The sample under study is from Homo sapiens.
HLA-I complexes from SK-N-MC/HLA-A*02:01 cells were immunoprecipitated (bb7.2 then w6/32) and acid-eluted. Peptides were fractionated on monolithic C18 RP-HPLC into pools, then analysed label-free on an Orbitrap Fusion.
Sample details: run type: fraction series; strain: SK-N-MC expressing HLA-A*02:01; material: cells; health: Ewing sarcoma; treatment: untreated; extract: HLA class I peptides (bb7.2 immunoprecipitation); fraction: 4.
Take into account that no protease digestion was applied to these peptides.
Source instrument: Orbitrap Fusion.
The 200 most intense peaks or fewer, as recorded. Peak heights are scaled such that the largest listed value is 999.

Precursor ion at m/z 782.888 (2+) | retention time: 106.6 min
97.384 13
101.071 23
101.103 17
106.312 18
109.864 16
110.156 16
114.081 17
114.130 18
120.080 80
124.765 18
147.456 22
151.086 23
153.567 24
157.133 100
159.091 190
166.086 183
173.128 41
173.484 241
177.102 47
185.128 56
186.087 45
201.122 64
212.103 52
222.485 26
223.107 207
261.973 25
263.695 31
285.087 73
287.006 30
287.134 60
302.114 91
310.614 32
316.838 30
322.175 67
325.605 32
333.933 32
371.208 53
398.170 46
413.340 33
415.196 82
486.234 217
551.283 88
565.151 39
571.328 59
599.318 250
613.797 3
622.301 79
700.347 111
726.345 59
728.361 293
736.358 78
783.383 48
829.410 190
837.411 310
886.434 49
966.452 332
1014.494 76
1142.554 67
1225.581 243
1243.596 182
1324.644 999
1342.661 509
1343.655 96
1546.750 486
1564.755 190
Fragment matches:
  166.086 y1 +F
  223.107 y2 +G
  322.175 y3 +V
  551.283 y5 +QT
  736.358 y7 +GQ
  837.411 y8 +T
  966.452 y9 +E
  185.128 b2 +AL
  371.208 b3 +W
  486.234 b4 +D
  599.318 b5 +I
  728.361 b6 +E
  829.410 b7 +T
  886.434 b8 +G
  1014.494 b9 +Q
  1142.554 b10 +Q
  1243.596 b11 +T
  1342.661 b12 +V
  1225.581 b11-H2O
  1324.644 b12-H2O
  157.133 a2
  571.328 a5
  1564.755 p
  173.128 int. TV-CO
  186.087 int. GQ
  201.122 int. TV
  287.134 int. TGQ
  302.114 int. WD
  415.196 int. LWD
  101.071 immonium Q
  120.080 immonium F
  159.091 immonium W
  1343.655 b12 M+1
Best candidate: ALWDIETGQQTVGF
Reliability: firm
Calculated mass: 1563.7569 Da; Backbone bonds with an ion: 12 of 13; Protein match: Guanine nucleotide-binding protein G(I)/G(S)/G(T) subunit beta-2 (GNB2, P62879); Observed mass: 1563.761 Da